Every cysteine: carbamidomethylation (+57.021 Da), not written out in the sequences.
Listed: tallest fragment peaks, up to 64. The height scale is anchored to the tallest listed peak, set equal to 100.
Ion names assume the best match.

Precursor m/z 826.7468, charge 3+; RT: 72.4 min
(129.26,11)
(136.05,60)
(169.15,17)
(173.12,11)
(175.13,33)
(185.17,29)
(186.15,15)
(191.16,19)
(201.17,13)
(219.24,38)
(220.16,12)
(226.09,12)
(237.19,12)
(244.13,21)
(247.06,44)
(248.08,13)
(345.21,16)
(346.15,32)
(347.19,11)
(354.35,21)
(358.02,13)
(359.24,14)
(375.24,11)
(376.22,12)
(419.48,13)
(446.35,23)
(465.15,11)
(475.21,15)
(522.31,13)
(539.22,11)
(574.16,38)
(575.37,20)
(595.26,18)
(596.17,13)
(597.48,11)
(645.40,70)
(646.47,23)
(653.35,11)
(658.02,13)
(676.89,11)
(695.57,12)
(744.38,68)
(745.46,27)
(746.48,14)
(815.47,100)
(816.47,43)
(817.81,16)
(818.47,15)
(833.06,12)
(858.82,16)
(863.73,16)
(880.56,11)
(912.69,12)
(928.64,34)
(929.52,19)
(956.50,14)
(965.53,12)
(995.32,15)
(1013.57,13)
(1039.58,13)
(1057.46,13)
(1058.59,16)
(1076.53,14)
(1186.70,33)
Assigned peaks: {"815.47": "y8", "645.40": "y6", "744.38": "y7", "136.05": "imm(Y)", "247.06": "b2", "816.47": "y8 isotope", "219.24": "a2", "574.16": "y5", "928.64": "y9", "175.13": "y1", "346.15": "b3", "745.46": "y7 isotope", "646.47": "y6 isotope", "446.35": "y4", "929.52": "y9 isotope", "475.21": "b4", "956.50": "b9", "1057.46": "b10", "1039.58": "b10-H2O or y10-NH3", "375.24": "y3"}
What it could be:
1) VFVEPQQGATYSDQLAVAQAAER: 99%
Mods: none
Explained intensity: 53%
Cleavages seen: 13 of 22
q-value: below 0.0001
Protein: Monooxygenase (MSMEG_0702, A0QQC1)
Protein positions: 5-27
Organism: Mycolicibacterium smegmatis
Precursor neutral mass: 2477.219 Da

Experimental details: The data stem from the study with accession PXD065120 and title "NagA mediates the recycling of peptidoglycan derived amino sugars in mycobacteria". Species: Mycolicibacterium smegmatis. The digest was prepared with trypsin. Instrument: Orbitrap Fusion. The fragment scans are low resolution (about ±0.5 m/z).